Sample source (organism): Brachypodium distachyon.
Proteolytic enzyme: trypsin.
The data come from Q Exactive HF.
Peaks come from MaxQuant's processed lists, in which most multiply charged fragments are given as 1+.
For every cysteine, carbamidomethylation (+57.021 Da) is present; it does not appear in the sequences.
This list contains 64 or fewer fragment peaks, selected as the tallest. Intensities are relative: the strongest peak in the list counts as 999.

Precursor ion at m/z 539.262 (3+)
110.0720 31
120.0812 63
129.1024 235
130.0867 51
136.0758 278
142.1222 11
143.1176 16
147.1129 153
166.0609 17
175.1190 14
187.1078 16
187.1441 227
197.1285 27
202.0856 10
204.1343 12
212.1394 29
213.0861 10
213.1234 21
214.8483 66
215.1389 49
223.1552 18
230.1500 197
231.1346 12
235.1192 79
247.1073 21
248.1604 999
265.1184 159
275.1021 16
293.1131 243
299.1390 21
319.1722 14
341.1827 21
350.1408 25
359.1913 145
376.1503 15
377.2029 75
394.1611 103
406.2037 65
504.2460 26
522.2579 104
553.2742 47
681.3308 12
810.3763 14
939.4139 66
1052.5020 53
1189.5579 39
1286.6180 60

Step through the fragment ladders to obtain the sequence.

The 3+ precursor at m/z 539.262 corresponds to a neutral mass of 1614.764 Da.

y ions: C-terminus first, starting mass water plus a proton (19.018):
y1 175.1190: +156.1012 = R
y3 319.1722: +144.0532 = a gap that fits G + S (order open)
y4 406.2037: +87.0315 = S
y5 553.2742: +147.0705 = F
y6 681.3308: +128.0566 = Q
y7 810.3763: +129.0455 = E
y8 939.4139: +129.0376 = E
y9 1052.5020: +113.0881 = L/I
y10 1189.5579: +137.0559 = H
y11 1286.6180: +97.0601 = P
Between the last y ion and the whole peptide (MH+): 329.15 = an unread stretch

From these steps alone: [329.15]PHLEEQFS[144.0532]R. I and L are not distinguished.

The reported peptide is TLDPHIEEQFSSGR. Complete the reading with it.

- TLD: calculated 329.159, observed 329.15
- SG: calculated 144.053, observed 144.0532
Whole peptide: calculated 1614.764 Da, measured 1614.764.

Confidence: 99%
Fragment assignments: 175.1190 y1+ | 319.1722 y3+ | 406.2037 y4+ | 553.2742 y5+ | 681.3308 y6+ | 810.3763 y7+ | 939.4139 y8+ | 1052.5020 y9+ | 1189.5579 y10+ | 1286.6180 y11+ | 215.1389 b2+ | 197.1285 b2-H2O+ | 187.1441 a2+ | 110.0720 imm(H) | 120.0812 imm(F)